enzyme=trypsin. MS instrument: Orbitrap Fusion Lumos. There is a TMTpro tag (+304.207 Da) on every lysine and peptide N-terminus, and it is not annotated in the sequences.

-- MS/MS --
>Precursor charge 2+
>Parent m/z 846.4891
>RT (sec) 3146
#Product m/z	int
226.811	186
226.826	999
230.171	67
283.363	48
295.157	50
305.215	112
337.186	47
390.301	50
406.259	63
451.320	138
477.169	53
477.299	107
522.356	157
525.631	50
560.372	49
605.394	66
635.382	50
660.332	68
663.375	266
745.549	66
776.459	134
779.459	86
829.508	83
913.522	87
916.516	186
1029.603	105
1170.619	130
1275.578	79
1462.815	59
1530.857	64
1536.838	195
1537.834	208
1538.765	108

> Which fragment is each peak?
y1 +K at 451.320, y2 +A at 522.356, y4 +EQ at 779.459, y5 +H at 916.516, y6 +I at 1029.603, b1 +T at 406.259, b2 +A at 477.299, b3 +W at 663.375, b4 +I at 776.459, b5 +H at 913.522, b7 +EQ at 1170.619, a3 at 635.382, intact tag at 305.215

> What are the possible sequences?
TAWIHEQAK (prob. 0.99)

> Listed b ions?
b1, b2, b3, b4, b5 and b7.

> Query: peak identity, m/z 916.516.
The annotation at m/z 916.516 is y5, which stands for the last 5 residues (HEQAK), charge 1+.

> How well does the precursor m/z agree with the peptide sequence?
The calculated m/z is 846.4899, so the error is -0.9 ppm.